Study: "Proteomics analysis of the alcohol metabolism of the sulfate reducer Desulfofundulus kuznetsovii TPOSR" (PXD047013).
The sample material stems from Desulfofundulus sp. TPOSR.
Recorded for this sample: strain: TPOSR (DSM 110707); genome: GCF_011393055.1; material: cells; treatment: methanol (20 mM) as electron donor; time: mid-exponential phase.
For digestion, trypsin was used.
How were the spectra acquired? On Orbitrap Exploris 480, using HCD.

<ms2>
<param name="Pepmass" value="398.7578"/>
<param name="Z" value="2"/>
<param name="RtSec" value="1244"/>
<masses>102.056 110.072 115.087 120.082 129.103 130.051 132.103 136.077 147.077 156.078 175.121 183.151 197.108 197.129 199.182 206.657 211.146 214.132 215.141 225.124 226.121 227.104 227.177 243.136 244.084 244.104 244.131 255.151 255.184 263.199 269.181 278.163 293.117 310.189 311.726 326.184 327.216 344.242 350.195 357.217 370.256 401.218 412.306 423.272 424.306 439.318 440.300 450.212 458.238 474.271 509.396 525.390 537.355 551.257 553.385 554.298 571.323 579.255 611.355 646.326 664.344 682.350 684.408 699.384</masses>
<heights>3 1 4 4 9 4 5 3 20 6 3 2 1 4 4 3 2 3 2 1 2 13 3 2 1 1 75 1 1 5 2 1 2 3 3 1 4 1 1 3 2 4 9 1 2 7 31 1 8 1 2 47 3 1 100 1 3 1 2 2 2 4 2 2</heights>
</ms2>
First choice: GRLILPQ 0.95
Modified residues: none
Calculated monoisotopic mass: 795.4967 Da
Cleavages seen: 5 of 6
Measured neutral mass: 795.501 Da
Labelled peaks: y1-NH3 at 130.051; y1 at 147.077; internal LP-CO at 183.151; internal LI-CO at 199.182; internal LP at 211.146; b2 at 214.132; y2-H2O at 226.121; y2-NH3 at 227.104; internal LI at 227.177; y2 at 244.131; b3-NH3 at 310.189; b3 at 327.216; y3 at 357.217; a4 at 412.306; b4-NH3 at 423.272; b4 at 440.300; a5 at 525.390; b5 at 553.385